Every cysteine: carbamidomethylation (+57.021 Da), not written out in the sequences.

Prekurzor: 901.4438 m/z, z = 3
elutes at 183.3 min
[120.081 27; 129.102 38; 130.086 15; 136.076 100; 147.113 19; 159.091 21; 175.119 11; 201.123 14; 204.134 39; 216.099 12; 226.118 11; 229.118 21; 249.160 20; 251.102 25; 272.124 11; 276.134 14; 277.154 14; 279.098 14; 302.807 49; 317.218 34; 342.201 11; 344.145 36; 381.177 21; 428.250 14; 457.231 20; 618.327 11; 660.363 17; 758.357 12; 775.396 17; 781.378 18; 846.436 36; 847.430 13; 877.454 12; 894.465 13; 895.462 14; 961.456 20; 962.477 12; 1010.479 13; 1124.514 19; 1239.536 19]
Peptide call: YLGTAFQLIDDLLDYDADNTQLGK (confident, 99%)
Formula: C121H184N28O42; Theoretical neutral mass: 2701.3123 Da; Share of listed intensity explained: 80%; Backbone bonds with an ion: 12 of 23; Protein's organism: Proteus mirabilis; Order taken from the database: Y1-L2, G3-Q7, I9-L13, N19-Q21
Ions assigned:
immonium F: 120.081
y1-18: 129.102
y1-17: 130.086
immonium Y: 136.076
y1: 147.113
int(ID-28): 201.123
y2: 204.134
int(NT): 216.099
int(ID): 229.118
a2: 249.160
int(DY-28): 251.102
int(FQ): 276.134
b2: 277.154
int(DY): 279.098
y3: 317.218
int(LID): 342.201
int(IDD): 344.145
y4-17: 428.250
int(LIDD): 457.231
y6: 660.363
y7-17: 758.357
y7: 775.396
b7: 781.378
y8: 846.436
b8-17: 877.454
b8: 894.465
b8+i: 895.462
y9: 961.456
y10: 1124.514
y11: 1239.536

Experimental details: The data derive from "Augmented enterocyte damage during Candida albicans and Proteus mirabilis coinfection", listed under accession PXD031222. The study's record names Candida albicans and Proteus mirabilis HI4320. Recorded for this sample: strain: HI4320; medium: KBM cell culture medium; treatment: none (unconditioned medium); time: 5 h. Proteolysis: trypsin. The measurements were made on Q Exactive HF.